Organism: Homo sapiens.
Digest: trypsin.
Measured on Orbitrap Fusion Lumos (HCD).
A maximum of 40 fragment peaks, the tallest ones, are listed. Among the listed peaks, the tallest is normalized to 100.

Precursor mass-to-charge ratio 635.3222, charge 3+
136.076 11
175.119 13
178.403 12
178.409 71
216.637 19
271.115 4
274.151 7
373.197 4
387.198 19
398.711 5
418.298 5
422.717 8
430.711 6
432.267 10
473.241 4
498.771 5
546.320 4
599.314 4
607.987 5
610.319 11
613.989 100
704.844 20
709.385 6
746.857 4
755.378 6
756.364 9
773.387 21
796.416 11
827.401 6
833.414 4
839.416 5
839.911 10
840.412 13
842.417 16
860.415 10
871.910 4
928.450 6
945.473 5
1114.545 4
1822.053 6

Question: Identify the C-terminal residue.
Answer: Arginine, R.

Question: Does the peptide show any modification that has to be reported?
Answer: Yes. To be listed: a TMTpro tag on the N-terminus and oxidation on M2.

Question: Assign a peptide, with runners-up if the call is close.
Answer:
1. [TMTpro]-TM[Oxidation]GYSVTAPEDTRR | confident

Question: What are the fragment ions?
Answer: 175.12 [y_1], 432.27 [y_3], 216.64 [y_3^2], 274.15 [y_4^2], 387.20 [y_6^2], 422.72 [y_7^2], 945.47 [y_8], 473.24 [y_8^2], 610.32 [b_3], 773.39 [b_4], 860.42 [b_5], 756.36 [y_6-17], 827.40 [y_7-17], 928.45 [y_8-17], 1114.55 [y_10-17], 546.32 [b_3-64], 709.39 [b_4-64], 755.38 [b_4-18], 796.42 [b_5-64], 613.99 [p-64^3], 136.08 [Imm-Y]

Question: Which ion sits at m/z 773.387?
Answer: That peak, m/z 773.387, is b_4: the first 4 residues (TMGY), charge 1+.

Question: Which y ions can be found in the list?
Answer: y1, y3, y4, y6, y7 and y8.